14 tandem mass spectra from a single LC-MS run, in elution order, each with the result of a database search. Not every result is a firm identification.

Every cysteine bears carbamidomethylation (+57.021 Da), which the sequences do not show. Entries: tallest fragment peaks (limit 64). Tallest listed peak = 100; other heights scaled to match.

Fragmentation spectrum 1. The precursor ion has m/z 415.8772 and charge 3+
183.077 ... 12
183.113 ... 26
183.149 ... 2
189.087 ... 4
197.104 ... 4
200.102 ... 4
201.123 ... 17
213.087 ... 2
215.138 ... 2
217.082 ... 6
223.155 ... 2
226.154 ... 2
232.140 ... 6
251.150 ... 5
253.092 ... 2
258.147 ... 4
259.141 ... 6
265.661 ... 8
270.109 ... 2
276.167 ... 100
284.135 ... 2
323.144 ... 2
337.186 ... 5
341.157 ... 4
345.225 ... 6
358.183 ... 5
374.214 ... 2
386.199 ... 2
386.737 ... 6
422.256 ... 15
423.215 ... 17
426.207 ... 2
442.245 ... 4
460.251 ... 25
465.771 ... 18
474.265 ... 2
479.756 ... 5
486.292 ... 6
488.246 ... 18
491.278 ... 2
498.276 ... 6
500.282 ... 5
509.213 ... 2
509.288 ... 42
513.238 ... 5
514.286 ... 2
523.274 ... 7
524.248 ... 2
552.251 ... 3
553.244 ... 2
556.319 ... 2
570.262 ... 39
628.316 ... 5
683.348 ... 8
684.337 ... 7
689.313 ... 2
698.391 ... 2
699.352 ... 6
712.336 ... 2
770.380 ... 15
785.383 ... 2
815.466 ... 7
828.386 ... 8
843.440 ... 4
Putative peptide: EASLGSGRPDTR - very likely, 90%
Fragment matches:
| m/z | ion |
|---|---|
| 183.077 | b_2-H2O |
| 258.147 | int SLG |
| 259.141 | y_2-NH3 |
| 270.109 | b_3-H2O |
| 276.167 | y_2 |
| 358.183 | int GSGR |
| 423.215 | y_8^2+ |
| 426.207 | int GRPD |
| 479.756 | y_9^2+ |
| 488.246 | y_4 |
| 523.274 | y_10^2+ |
| 684.337 | y_6-NH3 |

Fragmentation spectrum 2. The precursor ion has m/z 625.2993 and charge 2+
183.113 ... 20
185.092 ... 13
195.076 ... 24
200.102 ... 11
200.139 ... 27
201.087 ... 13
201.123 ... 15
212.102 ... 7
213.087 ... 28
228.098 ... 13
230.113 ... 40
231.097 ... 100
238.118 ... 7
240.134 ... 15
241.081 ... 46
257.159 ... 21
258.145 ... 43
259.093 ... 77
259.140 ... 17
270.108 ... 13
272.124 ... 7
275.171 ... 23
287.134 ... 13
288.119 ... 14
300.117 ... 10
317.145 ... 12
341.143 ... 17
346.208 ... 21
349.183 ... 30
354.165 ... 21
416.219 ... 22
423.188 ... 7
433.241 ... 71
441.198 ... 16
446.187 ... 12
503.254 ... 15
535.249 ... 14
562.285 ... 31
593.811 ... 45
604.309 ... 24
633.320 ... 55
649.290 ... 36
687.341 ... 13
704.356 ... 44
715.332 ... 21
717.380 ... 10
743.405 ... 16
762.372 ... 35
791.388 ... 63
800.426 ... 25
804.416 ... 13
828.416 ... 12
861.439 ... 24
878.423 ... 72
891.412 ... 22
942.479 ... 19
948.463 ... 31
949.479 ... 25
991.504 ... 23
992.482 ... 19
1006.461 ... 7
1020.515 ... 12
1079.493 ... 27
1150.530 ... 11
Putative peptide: EELSSAAESAQK - near certain, 99%
Fragment matches:
| m/z | ion |
|---|---|
| 183.113 | int LS-H2O |
| 200.102 | int AQ |
| 201.087 | int AE |
| 201.123 | int LS |
| 212.102 | int SAA-H2O |
| 230.113 | int SAA |
| 231.097 | a_2 |
| 241.081 | b_2-H2O |
| 257.159 | y_2-H2O |
| 258.145 | y_2-NH3 |
| 259.093 | b_2 |
| 270.108 | int AES-H2O |
| 272.124 | int AAE |
| 275.171 | y_2 |
| 287.134 | int SAQ |
| 288.119 | int AES |
| 317.145 | int SSAA |
| 346.208 | y_3 |
| 354.165 | b_3-H2O |
| 433.241 | y_4 |
| 441.198 | b_4-H2O |
| 562.285 | y_5 |
| 633.320 | y_6 |
| 704.356 | y_7 |
| 791.388 | y_8 |
| 878.423 | y_9 |
| 991.504 | y_10 |

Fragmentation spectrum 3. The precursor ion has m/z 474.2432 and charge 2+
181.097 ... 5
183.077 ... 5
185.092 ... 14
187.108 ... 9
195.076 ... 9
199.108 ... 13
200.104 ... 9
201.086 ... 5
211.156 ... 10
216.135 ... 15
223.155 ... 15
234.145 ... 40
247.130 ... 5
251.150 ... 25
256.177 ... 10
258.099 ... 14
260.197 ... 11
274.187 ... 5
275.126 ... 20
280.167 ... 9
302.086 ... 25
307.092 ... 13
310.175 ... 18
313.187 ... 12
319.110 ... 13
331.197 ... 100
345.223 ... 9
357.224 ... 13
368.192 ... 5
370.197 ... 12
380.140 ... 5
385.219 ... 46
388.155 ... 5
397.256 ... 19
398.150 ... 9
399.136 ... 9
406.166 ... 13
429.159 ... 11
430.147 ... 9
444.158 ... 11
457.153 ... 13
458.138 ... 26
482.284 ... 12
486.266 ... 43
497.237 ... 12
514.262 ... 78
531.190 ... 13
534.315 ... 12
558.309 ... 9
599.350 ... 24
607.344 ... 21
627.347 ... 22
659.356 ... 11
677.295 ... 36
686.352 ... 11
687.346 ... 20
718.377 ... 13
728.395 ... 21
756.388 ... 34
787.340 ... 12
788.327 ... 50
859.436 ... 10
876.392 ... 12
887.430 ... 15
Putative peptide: NPEPTVYK - long shot, 35%
Fragment matches:
| m/z | ion |
|---|---|
| 195.076 | b_2-NH3 |
| 310.175 | y_2 |
| 607.344 | y_5 |
| 718.377 | y_6-H2O |

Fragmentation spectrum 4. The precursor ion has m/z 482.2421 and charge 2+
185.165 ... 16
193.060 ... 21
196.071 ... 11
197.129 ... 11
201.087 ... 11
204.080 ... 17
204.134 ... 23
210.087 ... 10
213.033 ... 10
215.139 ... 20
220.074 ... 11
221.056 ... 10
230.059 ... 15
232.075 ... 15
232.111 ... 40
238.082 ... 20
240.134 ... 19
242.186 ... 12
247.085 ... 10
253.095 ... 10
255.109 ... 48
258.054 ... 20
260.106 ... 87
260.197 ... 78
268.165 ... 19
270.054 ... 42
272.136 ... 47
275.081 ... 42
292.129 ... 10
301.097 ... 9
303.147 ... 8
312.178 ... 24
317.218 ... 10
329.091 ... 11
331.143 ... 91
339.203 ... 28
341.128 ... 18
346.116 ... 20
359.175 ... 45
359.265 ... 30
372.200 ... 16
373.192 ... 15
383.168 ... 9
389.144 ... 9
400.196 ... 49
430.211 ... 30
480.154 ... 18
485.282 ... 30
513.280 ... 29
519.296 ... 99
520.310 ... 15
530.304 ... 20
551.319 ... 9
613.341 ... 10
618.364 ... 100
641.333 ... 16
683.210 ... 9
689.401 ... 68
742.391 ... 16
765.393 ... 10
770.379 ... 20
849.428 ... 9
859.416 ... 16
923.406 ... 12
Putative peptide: no confident match

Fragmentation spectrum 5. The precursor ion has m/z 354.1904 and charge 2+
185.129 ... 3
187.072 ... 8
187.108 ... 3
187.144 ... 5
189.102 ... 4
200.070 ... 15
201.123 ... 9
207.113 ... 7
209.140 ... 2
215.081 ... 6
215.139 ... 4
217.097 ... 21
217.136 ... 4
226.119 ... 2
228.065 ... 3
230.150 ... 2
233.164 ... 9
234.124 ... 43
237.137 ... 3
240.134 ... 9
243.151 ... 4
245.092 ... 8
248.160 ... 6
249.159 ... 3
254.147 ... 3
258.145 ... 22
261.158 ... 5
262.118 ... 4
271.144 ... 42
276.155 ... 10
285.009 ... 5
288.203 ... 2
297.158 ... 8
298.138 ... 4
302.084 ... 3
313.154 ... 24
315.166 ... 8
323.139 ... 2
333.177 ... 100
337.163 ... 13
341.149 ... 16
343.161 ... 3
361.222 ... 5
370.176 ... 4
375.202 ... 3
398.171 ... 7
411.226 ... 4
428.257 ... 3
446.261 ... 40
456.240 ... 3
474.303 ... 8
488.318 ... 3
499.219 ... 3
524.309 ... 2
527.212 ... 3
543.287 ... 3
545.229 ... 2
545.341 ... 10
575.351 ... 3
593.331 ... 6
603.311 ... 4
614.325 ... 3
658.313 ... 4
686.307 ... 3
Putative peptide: no peptide assigned

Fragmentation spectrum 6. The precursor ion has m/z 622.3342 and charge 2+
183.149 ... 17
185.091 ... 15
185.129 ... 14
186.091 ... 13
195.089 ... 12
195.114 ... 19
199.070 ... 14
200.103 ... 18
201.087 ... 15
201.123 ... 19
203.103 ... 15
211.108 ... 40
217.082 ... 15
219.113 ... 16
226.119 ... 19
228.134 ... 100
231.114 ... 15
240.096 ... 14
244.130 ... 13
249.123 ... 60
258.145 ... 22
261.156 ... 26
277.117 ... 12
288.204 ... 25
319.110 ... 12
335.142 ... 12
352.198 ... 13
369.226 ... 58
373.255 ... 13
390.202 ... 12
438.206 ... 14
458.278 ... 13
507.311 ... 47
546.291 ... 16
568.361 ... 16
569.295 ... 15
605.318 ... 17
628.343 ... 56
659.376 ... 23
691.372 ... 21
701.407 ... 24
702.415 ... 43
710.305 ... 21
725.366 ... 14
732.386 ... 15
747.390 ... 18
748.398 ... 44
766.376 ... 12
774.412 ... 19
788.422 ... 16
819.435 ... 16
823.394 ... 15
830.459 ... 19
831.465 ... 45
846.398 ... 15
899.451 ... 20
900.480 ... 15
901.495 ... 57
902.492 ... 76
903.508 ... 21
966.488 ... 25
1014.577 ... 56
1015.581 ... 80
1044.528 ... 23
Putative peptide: none found

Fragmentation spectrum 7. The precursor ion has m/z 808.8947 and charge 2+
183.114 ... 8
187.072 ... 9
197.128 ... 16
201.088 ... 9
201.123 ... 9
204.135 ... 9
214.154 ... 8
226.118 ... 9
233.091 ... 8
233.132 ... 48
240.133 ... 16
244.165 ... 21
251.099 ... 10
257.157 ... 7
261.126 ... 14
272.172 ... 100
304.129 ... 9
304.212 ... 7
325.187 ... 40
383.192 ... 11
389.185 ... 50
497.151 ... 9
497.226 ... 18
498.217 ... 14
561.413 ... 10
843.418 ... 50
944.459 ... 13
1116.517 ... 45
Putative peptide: unknown

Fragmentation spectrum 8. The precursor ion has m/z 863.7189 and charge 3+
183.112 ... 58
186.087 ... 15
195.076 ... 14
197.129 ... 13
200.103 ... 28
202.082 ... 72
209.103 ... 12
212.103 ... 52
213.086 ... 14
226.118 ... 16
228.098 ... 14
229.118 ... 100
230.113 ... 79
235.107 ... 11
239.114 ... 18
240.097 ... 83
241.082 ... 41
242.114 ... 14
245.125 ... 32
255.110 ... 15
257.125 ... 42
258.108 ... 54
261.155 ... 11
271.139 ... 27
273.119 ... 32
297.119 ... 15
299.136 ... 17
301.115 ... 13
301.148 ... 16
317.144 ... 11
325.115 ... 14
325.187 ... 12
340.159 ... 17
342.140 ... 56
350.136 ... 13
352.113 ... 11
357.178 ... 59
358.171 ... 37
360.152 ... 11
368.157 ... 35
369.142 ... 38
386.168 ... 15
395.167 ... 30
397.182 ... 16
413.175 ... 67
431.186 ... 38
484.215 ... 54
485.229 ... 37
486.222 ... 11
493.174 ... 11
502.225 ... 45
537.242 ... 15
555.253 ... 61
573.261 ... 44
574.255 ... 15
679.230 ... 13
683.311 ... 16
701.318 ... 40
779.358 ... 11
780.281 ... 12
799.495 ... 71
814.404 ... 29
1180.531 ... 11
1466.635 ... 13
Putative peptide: SGGASAAAQITSGSM(ox)NADYAASTQQEV - very likely, 90%
Fragment matches:
| m/z | ion |
|---|---|
| 186.087 | int NA |
| 200.103 | int AQ |
| 202.082 | b_3 |
| 212.103 | int TQ-H2O |
| 229.118 | y_2-H2O |
| 230.113 | int TQ |
| 235.107 | int YA |
| 240.097 | int QE-H2O |
| 245.125 | a_4 |
| 255.110 | b_4-H2O |
| 257.125 | int QQ |
| 258.108 | int QE |
| 271.139 | int AAQ |
| 273.119 | b_4 |
| 299.136 | int STQ-H2O |
| 301.115 | int NAD |
| 301.148 | int ASAA |
| 317.144 | int STQ |
| 340.159 | int TQQ-H2O |
| 342.140 | b_5-H2O |
| 350.136 | int ADY |
| 357.178 | y_3-H2O |
| 358.171 | int TQQ |
| 360.152 | b_5 |
| 368.157 | int QQE-H2O |
| 386.168 | int QQE |
| 413.175 | b_6-H2O |
| 431.186 | b_6 |
| 484.215 | b_7-H2O |
| 485.229 | y_4-H2O |
| 486.222 | y_4-NH3 |
| 502.225 | b_7 |
| 555.253 | b_8-H2O |
| 573.261 | b_8 |
| 683.311 | b_9-H2O |
| 701.318 | b_9 |
| 814.404 | b_10 |
| 1466.635 | y_14-CH4SO |

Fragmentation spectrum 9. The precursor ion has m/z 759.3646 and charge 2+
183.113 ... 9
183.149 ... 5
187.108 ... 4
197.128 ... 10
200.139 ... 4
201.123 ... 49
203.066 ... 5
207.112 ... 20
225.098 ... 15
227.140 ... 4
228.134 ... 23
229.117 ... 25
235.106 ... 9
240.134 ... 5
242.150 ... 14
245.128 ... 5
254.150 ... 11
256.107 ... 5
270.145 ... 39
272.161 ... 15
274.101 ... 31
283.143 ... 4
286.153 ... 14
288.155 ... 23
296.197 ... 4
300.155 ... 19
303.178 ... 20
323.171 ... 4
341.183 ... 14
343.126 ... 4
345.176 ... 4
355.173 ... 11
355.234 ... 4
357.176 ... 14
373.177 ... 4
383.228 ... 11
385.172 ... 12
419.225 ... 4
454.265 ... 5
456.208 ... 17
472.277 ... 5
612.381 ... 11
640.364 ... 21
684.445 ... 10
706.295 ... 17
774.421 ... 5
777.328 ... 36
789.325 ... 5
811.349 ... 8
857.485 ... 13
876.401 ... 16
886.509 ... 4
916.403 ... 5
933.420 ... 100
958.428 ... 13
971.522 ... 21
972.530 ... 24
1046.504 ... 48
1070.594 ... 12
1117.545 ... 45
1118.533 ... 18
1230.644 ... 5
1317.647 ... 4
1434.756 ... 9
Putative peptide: not identified

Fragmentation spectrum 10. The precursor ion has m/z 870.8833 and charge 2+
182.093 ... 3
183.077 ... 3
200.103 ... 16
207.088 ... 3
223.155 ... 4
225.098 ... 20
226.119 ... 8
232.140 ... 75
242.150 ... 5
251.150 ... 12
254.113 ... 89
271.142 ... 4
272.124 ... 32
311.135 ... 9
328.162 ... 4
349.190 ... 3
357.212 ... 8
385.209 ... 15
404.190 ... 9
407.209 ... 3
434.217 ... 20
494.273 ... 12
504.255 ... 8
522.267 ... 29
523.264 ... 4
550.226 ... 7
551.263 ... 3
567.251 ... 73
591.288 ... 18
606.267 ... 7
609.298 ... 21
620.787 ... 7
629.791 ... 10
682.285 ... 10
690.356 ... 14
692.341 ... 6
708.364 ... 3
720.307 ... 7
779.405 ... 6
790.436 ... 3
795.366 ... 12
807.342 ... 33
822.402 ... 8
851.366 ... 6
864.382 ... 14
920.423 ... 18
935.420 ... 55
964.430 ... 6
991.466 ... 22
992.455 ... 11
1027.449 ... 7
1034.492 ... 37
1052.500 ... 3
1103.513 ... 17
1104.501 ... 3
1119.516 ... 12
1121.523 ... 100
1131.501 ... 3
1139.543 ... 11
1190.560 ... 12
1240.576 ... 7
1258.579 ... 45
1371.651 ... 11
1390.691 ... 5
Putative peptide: not identified

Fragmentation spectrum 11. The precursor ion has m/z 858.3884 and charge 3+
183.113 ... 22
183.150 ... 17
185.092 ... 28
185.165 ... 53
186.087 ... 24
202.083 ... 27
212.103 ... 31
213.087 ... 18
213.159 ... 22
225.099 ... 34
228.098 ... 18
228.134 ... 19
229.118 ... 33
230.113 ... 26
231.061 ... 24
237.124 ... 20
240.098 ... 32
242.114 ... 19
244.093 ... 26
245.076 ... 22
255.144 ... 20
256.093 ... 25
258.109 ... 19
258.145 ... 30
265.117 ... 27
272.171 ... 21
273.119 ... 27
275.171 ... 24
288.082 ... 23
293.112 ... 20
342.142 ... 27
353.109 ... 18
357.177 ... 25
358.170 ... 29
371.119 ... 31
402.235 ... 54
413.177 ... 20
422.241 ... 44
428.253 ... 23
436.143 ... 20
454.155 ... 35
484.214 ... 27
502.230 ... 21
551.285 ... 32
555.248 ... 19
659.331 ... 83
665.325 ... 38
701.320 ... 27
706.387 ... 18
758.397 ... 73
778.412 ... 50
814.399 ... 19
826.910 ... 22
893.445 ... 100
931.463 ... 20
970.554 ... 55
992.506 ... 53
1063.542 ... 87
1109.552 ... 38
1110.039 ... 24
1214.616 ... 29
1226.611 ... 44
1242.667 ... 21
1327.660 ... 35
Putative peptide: SGGASAAAQITSGSMNADYAASTQQEV - toss-up, 60%
Fragment matches:
| m/z | ion |
|---|---|
| 202.083 | b_3 |
| 229.118 | y_2-H2O |
| 273.119 | b_4 |
| 342.142 | b_5-H2O |
| 357.177 | y_3-H2O |
| 413.177 | b_6-H2O |
| 484.214 | b_7-H2O |
| 502.230 | b_7 |
| 555.248 | b_8-H2O |
| 701.320 | b_9 |
| 814.399 | b_10 |

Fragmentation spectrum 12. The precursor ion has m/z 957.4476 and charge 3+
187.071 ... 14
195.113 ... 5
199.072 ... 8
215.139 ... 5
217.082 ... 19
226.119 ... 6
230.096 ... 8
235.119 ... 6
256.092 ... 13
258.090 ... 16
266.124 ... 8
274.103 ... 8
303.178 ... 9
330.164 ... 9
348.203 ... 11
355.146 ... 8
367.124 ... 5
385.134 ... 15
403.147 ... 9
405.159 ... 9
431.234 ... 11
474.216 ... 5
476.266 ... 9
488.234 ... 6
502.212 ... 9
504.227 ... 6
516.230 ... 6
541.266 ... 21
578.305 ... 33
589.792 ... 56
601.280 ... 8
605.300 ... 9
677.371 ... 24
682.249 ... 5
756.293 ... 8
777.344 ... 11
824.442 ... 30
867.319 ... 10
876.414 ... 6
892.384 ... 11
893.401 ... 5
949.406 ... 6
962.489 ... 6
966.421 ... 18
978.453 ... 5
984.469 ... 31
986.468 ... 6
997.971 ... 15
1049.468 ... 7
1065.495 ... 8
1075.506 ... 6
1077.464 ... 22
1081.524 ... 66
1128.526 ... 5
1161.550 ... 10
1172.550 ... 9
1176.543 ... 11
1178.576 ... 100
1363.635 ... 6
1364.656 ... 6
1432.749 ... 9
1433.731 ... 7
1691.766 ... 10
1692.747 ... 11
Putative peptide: no confident match

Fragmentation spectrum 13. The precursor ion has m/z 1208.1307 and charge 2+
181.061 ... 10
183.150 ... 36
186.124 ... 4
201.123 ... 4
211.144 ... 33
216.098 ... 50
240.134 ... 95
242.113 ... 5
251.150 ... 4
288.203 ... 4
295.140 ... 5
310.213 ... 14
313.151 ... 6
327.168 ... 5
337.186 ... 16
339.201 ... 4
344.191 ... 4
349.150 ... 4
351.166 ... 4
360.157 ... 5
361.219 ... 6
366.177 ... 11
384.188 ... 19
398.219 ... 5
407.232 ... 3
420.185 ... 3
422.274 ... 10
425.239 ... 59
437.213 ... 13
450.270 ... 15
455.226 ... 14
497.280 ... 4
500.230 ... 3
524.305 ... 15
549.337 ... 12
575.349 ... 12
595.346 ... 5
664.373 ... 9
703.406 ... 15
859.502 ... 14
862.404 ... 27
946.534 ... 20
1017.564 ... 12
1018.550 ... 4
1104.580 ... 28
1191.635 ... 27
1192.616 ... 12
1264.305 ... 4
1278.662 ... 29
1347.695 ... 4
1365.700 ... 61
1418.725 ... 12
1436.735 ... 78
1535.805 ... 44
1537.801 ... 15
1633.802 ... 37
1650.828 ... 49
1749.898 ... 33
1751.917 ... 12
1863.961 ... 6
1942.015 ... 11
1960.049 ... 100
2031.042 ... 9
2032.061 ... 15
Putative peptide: unassigned

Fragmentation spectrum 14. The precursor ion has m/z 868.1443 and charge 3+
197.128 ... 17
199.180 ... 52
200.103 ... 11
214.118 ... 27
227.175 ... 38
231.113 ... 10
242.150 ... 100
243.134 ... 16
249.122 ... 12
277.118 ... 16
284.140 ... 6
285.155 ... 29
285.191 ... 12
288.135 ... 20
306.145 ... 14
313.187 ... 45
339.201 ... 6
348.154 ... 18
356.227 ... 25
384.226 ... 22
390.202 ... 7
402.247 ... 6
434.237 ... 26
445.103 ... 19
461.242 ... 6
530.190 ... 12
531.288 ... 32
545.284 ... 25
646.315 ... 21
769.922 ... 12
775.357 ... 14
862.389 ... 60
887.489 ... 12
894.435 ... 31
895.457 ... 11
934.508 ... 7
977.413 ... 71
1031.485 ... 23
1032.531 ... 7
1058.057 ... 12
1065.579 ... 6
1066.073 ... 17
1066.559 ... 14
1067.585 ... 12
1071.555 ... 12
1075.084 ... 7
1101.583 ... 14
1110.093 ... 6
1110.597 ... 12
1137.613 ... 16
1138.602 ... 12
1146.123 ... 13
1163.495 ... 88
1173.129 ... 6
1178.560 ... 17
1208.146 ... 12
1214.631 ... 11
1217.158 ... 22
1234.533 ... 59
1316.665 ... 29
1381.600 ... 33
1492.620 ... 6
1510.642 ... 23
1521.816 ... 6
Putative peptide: AVAAAAQQTPRPPLPWFVRPWSR - toss-up, 60%
Fragment matches:
| m/z | ion |
|---|---|
| 242.150 | b_3 |
| 285.191 | a_4 |
| 313.187 | b_4 |
| 356.227 | a_5 |
| 384.226 | b_5 |
| 545.284 | y_4 |
| 887.489 | y_14-NH3^2+ |
| 1065.579 | b_11 |
| 1066.073 | y_17-NH3^2+ |
| 1101.583 | y_18-NH3^2+ |
| 1110.093 | y_18^2+ |
| 1110.597 | y_18^2+ isotope |
| 1208.146 | y_21-NH3^2+ |
Looks chimeric with: LLEFAWDSEDELNR [z=2] - b_2 227.175, y_3 402.247, y_4 531.288, y_5 646.315, y_6 775.357, y_7 862.389, y_8 977.413, y_9 1163.495, y_10 1234.533, y_11 1381.600, y_12 1510.642

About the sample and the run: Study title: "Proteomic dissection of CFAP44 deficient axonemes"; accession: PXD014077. The sample comes from Leishmania mexicana MHOM/GT/2001/U1103. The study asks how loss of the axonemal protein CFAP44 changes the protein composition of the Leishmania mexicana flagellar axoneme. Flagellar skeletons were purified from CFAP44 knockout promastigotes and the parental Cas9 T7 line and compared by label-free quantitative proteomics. Peptides were produced with trypsin as the protease. Peptides were fragmented with HCD and the spectra were recorded on Q Exactive.